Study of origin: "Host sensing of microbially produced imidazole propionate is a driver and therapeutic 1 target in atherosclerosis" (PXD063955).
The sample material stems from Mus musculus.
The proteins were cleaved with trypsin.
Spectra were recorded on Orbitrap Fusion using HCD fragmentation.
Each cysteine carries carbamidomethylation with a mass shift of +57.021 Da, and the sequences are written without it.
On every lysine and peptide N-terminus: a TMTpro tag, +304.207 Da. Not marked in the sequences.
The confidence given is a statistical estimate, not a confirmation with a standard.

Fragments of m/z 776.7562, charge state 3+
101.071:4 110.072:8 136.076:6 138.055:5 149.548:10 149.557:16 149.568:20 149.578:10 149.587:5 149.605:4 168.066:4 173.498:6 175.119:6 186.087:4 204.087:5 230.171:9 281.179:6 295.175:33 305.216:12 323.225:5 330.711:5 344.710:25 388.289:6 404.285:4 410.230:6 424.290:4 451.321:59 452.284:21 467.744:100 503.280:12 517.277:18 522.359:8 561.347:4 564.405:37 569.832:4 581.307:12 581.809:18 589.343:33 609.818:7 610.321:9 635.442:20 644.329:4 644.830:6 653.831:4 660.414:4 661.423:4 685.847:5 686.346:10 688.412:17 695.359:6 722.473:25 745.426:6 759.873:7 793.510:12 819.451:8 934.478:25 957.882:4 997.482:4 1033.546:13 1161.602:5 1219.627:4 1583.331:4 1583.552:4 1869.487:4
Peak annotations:
ion	m/z
immonium Q	101.071
immonium H	110.072
int QG	186.087
b2^2	295.175
cleaved tag	305.216
b3^2	344.710
b4^2	410.230
a1	424.290
y1	451.321
b1	452.284
b5^2	467.744
b6^2	517.277
a2	561.347
y2	564.405
b7^2	581.307
b2	589.343
b8^2	609.818
b8^2 isotope	610.321
y3	635.442
b9-18^2	644.329
a3	660.414
b3	688.412
y4	722.473
b11-17^2	759.873
y5	793.510
b4	819.451
b5	934.478
b6	1033.546
b7	1161.602
Shortlist:
1. FHVMDVQGSTEASAIK 0.99
Mods: only the fixed ones
Molecular formula: C90[13C]14H168N22[15N]4O31S
Mass error: +1.2 ppm
Explained intensity: 69%
Bond coverage: 13 of 15
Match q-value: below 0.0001
Observed mass: 2327.247 Da
Residues whose order the peaks leave open: S9-E11